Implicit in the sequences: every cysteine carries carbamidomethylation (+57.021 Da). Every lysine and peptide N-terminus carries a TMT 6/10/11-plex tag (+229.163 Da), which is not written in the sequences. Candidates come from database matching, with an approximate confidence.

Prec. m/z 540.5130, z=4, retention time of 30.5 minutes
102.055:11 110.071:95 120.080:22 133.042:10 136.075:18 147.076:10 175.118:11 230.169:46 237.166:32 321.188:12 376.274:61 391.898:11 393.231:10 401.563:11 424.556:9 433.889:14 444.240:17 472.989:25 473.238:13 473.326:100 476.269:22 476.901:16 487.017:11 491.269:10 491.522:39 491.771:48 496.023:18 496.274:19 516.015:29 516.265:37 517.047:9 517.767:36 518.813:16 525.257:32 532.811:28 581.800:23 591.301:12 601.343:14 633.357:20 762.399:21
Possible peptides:
  RWS[Phospho]VQT[Phospho]IHECPK (prob. 0.99)
Modifications: phosphorylation on S3 and phosphorylation on T6; Formula: C83[13C]8H147N23[15N]2O29P2S; Calculated mass: 2158.0202 Da; Bond coverage: 4 of 11; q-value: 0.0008; Protein: GATOR2 complex protein WDR59 isoform X1 (wdr59, A0A286YB35); Protein's organism: Danio rerio; Neutral mass: 2158.023 Da
Annotated peaks: {"y2": 473.33, "Imm-H": 110.07, "y1": 376.27, "whole tag": 230.17, "p-H3PO4++++ iso1": 516.27, "b6-H3PO4++": 525.26, "y2++": 237.17, "p-H3PO4++++": 516.02, "b7-H3PO4++": 581.80, "y4": 762.40, "y3": 633.36, "b3-H3PO4++": 321.19, "Imm-E": 102.06, "Imm-C(cam)": 133.04}

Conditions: Sample organism: Danio rerio. The sample: material: liver; extract: IMAC phosphopeptide enrichment; tmt mix: wild type and elovl6 knockout livers. For digestion, trypsin was used. Acquisition: HCD on Q Exactive Plus.